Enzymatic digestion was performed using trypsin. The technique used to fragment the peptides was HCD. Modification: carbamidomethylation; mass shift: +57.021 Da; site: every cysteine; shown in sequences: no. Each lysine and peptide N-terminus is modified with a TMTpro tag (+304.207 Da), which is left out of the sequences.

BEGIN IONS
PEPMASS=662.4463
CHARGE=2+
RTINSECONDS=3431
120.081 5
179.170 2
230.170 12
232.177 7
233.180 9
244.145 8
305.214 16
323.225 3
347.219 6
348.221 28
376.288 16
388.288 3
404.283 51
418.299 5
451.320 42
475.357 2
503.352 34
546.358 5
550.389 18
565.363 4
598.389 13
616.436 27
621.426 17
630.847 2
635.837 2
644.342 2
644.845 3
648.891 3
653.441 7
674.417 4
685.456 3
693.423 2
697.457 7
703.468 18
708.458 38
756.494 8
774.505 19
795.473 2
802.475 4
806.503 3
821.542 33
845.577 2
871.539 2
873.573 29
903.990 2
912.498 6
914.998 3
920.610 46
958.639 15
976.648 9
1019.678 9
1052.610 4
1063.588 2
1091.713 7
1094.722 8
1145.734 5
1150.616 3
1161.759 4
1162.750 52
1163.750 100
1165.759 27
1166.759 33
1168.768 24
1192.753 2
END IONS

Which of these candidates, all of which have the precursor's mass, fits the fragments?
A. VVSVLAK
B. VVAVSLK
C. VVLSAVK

(C)
The b and y ion matches total 6 for A, 6 for B and 12 for C.

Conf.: 0.99
Fragment matches: 305.214 (whole tag) | 376.288 (a1) | 404.283 (b1) | 451.320 (y1) | 475.357 (a2) | 503.352 (b2) | 550.389 (y2) | 616.436 (b3) | 621.426 (y3) | 653.441 (prec-H2O^2) | 685.456 (b4-H2O) | 703.468 (b4) | 708.458 (y4) | 756.494 (b5-H2O) | 774.505 (b5) | 821.542 (y5) | 845.577 (a6) | 873.573 (b6) | 920.610 (y6)